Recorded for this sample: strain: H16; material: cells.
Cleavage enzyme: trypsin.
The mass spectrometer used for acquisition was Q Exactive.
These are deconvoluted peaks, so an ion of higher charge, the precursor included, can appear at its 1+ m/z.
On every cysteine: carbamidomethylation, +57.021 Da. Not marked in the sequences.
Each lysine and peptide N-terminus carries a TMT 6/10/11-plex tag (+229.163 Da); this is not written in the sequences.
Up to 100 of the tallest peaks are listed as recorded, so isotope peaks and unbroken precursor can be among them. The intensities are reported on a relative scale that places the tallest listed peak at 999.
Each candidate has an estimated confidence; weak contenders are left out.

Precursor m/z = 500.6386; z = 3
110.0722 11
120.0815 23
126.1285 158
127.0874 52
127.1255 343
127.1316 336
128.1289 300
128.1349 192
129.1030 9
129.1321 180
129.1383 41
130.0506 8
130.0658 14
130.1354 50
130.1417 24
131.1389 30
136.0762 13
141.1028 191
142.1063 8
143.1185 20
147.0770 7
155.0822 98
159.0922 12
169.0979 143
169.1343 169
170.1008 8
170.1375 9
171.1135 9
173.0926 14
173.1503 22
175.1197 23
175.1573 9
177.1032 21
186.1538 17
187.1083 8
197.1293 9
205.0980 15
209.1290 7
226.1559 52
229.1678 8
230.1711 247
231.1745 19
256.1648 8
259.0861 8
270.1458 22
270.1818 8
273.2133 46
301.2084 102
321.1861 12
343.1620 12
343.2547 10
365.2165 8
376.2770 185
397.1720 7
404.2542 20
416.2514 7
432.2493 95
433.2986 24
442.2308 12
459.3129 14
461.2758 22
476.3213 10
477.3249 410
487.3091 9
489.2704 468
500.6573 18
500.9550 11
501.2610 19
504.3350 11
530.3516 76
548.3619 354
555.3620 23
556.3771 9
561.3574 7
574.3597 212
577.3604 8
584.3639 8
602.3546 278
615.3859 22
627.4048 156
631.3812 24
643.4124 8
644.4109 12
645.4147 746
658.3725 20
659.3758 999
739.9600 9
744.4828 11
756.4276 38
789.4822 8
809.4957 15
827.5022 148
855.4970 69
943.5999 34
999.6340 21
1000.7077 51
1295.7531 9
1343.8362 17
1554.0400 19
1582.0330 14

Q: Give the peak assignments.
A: 376.2770: y1 +K, 477.3249: y2 +T, 548.3619: y3 +A, 645.4147: y4 +P, 744.4828: y5 +V, 301.2084: b1 +A, 432.2493: b2 +M, 489.2704: b3 +G, 602.3546: b4 +I, 659.3758: b5 +G, 756.4276: b6 +P, 855.4970: b7 +V, 459.3129: y2-H2O, 530.3516: y3-H2O, 627.4048: y4-H2O, 273.2133: a1, 404.2542: a2, 461.2758: a3, 574.3597: a4, 631.3812: a5, 827.5022: a7, 127.0874: int. GP-CO, 141.1028: int. PA-CO, 143.1185: int. GI-CO, 155.0822: int. GP, 169.0979: int. PA, 169.1343: int. PV-CO, 171.1135: int. GI, 173.0926: int. AT, 197.1293: int. PV, 270.1458: int. PAT, 365.2165: int. PVPA, 230.1711: tag ion, 126.1285: tag reporter, 127.1255: tag reporter, 127.1316: tag reporter, 128.1289: tag reporter, 128.1349: tag reporter, 129.1321: tag reporter, 129.1383: tag reporter, 130.1354: tag reporter, 130.1417: tag reporter, 131.1389: tag reporter, 142.1063: int. PA-CO M+1, 170.1008: int. PA M+1, 170.1375: int. PV-CO M+1, 231.1745: tag ion M+1

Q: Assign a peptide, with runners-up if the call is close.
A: AMGIGPVPATK
Chance of being right: 99%

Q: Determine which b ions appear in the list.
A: b1, b2, b3, b4, b5, b6 and b7.

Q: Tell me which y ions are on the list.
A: y1, y2, y3, y4 and y5.

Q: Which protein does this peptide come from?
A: Beta-ketothiolase BktB (bktB, Q0KBP1), residues 289 to 299.